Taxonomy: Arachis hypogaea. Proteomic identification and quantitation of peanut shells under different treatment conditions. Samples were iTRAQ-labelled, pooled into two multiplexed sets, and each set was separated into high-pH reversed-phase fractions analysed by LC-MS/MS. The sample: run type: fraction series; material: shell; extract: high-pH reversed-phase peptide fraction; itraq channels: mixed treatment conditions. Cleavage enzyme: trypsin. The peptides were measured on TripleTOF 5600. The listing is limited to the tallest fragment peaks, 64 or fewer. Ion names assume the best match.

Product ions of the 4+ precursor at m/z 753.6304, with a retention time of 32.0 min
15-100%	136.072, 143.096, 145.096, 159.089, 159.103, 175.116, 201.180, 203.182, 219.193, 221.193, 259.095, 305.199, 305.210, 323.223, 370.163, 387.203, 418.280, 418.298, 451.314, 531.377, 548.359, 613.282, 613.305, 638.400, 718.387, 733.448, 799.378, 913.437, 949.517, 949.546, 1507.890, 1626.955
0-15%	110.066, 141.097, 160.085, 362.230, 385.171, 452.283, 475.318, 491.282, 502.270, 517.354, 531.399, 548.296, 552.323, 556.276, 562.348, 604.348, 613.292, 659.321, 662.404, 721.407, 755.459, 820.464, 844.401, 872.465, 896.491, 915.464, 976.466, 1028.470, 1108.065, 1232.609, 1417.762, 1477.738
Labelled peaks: 175.12 is y_1 +R, 387.20 is y_3 +PD, 613.29 is y_5 +PE, 799.38 is y_6 +W, 418.30 is b_1 +[+304.2054]-I, 531.38 is b_2 +I, 733.45 is b_4 +SD, 820.46 is b_5 +S, 949.52 is b_6 +E, 159.09 is Imm-W
Candidates:
  [+304.2054]-IISDSEIMK[+304.2054]EDDNNWPEPDR | strong
Mods: an iTRAQ 8-plex tag on the N-terminus and an iTRAQ 8-plex tag on K9; Calculated mass: 3010.4803 Da; Error: +4.0 ppm; Share of listed intensity explained: 22%; Backbone bonds with an ion: 9 of 19; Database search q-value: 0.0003; Measured neutral mass: 3010.492 Da